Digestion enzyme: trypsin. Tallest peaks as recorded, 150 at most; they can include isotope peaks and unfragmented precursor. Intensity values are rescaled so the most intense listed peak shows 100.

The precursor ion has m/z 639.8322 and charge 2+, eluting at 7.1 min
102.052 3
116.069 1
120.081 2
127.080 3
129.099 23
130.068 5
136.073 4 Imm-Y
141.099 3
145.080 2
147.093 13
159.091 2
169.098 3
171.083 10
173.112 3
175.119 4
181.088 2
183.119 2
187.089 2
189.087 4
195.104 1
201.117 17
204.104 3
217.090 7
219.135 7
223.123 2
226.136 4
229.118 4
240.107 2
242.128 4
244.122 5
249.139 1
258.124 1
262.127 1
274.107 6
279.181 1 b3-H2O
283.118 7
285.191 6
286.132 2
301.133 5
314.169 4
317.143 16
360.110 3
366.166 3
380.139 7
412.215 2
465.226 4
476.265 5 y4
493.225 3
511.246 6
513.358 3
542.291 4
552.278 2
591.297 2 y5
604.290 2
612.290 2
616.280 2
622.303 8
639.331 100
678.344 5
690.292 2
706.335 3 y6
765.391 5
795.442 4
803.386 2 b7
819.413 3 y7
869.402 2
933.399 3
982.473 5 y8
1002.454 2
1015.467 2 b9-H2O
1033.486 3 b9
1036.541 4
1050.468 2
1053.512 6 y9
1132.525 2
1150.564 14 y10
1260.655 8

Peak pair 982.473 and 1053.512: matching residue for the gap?
The spacing of 71.039 matches alanine (A), whose residue mass is 71.037.

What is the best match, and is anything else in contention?
KPAYLDDETVK
Certainty: almost certain, 99%

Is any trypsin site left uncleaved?
Missed sites: 0.

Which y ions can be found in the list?
y4, y5, y6, y7, y8, y9 and y10.

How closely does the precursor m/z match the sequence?
The expected m/z is 639.8324, making the error -0.4 ppm.